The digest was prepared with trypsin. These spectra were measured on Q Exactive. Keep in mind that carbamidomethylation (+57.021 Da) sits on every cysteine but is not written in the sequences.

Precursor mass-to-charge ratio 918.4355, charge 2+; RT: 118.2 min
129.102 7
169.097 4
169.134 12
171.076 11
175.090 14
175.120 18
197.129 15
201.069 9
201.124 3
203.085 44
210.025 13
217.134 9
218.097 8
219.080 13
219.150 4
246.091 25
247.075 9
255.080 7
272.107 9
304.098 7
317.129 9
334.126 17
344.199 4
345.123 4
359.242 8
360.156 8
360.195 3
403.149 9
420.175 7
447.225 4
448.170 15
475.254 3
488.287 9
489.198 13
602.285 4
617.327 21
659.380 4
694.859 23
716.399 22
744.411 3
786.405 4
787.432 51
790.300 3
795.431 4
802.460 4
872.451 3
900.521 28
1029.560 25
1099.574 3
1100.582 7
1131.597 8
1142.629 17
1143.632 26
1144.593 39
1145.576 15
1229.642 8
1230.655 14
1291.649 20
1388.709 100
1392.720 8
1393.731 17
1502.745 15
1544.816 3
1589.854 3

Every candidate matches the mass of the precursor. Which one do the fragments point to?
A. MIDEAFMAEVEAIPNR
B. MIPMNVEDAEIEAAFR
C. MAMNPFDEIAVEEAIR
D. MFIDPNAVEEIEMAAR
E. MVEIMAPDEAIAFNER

Chosen: C (MAMNPFDEIAVEEAIR).

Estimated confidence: 99%
Annotation:
- a2, 175.090
- y1, 175.120
- b2, 203.085
- internal MN-CO, 218.097
- internal MN, 246.091
- internal AMN, 317.129
- b3, 334.126
- y3, 359.242
- internal PFD, 360.156
- a4, 420.175
- b4, 448.170
- y4, 488.287
- internal PFDE, 489.198
- internal PFDEI, 602.285
- y5, 617.327
- y12^2, 694.859
- y6, 716.399
- y7, 787.432
- y8, 900.521
- y9, 1029.560
- y10, 1144.593
- y11, 1291.649
- y12, 1388.709
- y13, 1502.745